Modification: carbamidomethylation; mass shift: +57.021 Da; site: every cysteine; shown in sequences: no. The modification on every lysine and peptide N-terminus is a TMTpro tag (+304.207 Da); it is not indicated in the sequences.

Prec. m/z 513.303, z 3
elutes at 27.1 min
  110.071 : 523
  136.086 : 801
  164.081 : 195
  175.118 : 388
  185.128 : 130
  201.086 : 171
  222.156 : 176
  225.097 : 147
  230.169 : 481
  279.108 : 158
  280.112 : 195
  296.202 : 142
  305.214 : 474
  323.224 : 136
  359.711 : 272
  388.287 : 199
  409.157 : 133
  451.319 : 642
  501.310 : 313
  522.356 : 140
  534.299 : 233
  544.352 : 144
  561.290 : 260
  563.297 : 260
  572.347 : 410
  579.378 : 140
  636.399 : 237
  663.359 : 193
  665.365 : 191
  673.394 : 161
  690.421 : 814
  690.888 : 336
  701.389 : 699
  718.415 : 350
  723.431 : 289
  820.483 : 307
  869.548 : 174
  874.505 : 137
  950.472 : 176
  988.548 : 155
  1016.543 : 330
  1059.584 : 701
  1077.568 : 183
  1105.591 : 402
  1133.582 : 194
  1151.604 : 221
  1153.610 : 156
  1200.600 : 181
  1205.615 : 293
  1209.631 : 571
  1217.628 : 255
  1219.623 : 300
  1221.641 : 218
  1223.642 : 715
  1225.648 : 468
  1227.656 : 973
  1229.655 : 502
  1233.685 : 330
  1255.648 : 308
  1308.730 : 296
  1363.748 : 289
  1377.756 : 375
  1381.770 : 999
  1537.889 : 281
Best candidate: RGAEPSGGAK, probability 99%
Mods: only the fixed ones; Elemental formula: C53[13C]14H114N16[15N]4O20; Calculated monoisotopic mass: 1536.8869 Da; Intensity explained: 28%; Residues whose order the peaks leave open: R1-E4
Ions assigned: a4 690.421 | b4-NH3 701.389 | y1 451.319 | tag ion 305.214 | b3-NH3 572.347 | b4 718.415 | b8 1016.543 | b2-NH3 501.310 | y6 820.483 | y5 723.431 | precursor 1537.889 | b4^2 359.711 | y4 636.399 | a8 988.548 | y2 522.356 | y3 579.378

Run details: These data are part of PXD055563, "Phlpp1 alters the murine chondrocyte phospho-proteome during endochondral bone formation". The sample under study is from Mus musculus. Conditions of this sample: material: chondrocytes; extract: total protein (unenriched); fraction: 03. The peptides result from digestion with trypsin. The peptides were measured on Orbitrap Fusion Lumos.